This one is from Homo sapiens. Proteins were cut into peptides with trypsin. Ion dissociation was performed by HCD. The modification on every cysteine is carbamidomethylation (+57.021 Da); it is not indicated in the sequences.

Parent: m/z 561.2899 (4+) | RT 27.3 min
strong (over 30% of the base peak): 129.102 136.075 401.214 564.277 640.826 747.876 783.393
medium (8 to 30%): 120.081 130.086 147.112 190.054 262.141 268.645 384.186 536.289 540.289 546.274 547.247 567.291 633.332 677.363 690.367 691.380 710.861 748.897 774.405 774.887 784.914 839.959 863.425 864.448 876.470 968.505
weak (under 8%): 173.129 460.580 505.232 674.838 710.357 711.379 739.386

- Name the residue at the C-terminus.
  K (lysine).

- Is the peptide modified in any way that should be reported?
  Nope.

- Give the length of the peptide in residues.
  Peptide length = 19 residues.

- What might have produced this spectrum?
  KGTNYLADVFEKKDKNEDK (prob. 99%)

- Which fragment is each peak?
  120.08 imm(F); 129.10 y1-H2O; 130.09 y1-NH3; 136.08 imm(Y); 147.11 y1; 262.14 y2; 384.19 b4-NH3; 401.21 b4; 460.58 y11 3+; 505.23 y4; 546.27 b5-H2O; 547.25 b5-NH3; 564.28 b5; 567.29 y9 2+; 633.33 y5; 640.83 y10 2+; 674.84 b12-H2O 2+; 677.36 b6; 690.37 y11 2+; 739.39 b13-NH3 2+; 747.88 y12 2+; 774.89 y13-NH3 2+; 783.39 y13 2+; 863.43 b8